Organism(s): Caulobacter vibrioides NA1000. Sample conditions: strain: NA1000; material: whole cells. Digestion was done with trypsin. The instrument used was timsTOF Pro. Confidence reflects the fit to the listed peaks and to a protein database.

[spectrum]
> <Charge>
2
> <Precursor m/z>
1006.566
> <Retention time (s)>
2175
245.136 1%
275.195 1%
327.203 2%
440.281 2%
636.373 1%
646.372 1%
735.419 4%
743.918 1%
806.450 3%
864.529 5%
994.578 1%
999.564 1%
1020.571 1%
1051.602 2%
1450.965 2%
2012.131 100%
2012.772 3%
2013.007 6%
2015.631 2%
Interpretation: NIVLSHAAGVGEPSPVPVIR [90%]
Mods: none | Theoretical neutral mass: 2011.1215 Da | Cleavages seen: 5 of 19 | Protein's organism: Caulobacter vibrioides | Precursor neutral mass: 2011.117 Da | Residues the ladder does not order: N1-V3, S5-A7, G9-E12, P13-R20
Labelled peaks: 864.53 [y8], 327.20 [b3 +NIV], 440.28 [b4 +L], 735.42 [b7 +SHA], 806.45 [b8 +A], 646.37 [b6-H2O], 2012.13 [p]